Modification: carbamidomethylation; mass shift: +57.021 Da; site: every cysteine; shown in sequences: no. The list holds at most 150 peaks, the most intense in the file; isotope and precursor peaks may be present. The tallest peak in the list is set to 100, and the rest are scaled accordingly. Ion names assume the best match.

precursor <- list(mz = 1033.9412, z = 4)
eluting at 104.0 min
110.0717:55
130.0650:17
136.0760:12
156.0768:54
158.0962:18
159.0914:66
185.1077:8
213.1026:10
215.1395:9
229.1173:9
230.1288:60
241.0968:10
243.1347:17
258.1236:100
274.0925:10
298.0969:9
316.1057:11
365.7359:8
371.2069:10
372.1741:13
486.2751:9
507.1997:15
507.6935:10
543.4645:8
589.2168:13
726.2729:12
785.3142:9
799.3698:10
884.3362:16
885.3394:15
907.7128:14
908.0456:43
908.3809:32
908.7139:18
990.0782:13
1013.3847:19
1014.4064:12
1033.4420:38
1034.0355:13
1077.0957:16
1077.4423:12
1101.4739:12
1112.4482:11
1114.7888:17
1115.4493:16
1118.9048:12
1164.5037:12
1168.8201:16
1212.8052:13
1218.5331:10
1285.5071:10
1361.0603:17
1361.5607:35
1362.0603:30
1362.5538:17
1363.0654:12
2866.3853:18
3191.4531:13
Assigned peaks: {"156.0768": "y1+", "316.1057": "y2+", "589.2168": "y4+", "726.2729": "y5+", "884.3362": "y7+", "1013.3847": "y8+", "507.1997": "y8++", "1112.4482": "y9+", "1361.0603": "y23++", "907.7128": "y23+++", "258.1236": "b2+", "371.2069": "b3+", "298.0969": "y2-H2O+", "1101.4739": "b17-NH3++", "230.1288": "a2+", "215.1395": "internal-LE-CO", "229.1173": "internal-LD", "243.1347": "internal-LE", "372.1741": "internal-LEE", "110.0717": "Imm-H", "136.0760": "Imm-Y", "159.0914": "Imm-W", "885.3394": "y7+ M+1", "908.0456": "y23+++ M+1", "908.3809": "y23+++ M+2", "908.7139": "y23+++ M+3", "1361.5607": "y23++ M+1", "1362.0603": "y23++ M+2", "1362.5538": "y23++ M+3"}
Possible identities:
* WALEEYLDEFDPCHCRPCQNGGLATVEGTHCLCH isolated at M+1 [moderate, 70%]
* WALEEYLDEFDPCHCRPCQN[Deamidated]GGLATVEGTHCLCH [very weak, 15%]
The 1 Da shift has two readings: isotope or deamidation.
Protein match: Complement component C7 (C7, P10643) | Organism: Homo sapiens

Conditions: Biological source: Homo sapiens. Conditions of this sample: material: cerebrospinal fluid; method: label-free nanoLC-MS/MS, Q Exactive DDA Top12. The technique used to fragment the peptides was HCD.